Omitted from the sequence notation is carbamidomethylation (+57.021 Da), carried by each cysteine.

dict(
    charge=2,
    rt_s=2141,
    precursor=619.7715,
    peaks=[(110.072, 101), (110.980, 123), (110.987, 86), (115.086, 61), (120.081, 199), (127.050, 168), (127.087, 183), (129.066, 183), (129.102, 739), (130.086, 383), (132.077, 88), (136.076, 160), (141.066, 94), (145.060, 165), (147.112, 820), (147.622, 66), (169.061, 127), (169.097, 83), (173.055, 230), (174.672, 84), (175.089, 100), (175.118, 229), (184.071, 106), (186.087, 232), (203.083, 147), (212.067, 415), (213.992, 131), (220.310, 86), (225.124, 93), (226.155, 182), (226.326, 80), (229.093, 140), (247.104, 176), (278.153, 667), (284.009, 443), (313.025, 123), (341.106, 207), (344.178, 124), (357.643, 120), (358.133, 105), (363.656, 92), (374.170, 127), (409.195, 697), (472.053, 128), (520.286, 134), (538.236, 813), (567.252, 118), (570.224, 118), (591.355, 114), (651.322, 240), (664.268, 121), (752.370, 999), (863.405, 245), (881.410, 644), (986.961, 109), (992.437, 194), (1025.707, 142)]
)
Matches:
  N(deam)GGQETIEMMK, probability 95%
Modifications: deamidation on N1 | Chemical formula: C49H83N13O20S2 | Protein match: Desmocollin-3 (DSC3, Q14574) | Position in protein: 773-783 | Species: Homo sapiens
Assignments: 129.102 is y1-H2O, 130.086 is y1-NH3, 145.060 is a2, 147.112 is y1, 173.055 is b2, 186.087 is int GQ, 212.067 is b3-H2O, 278.153 is y2, 341.106 is b4-NH3, 344.178 is int ETI, 358.133 is b4, 409.195 is y3, 538.236 is y4, 651.322 is y5, 752.370 is y6, 863.405 is y7-H2O, 881.410 is y7, 992.437 is y8-NH3

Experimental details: This one is from Homo sapiens. Digestion protease: trypsin. Fragmentation method: HCD.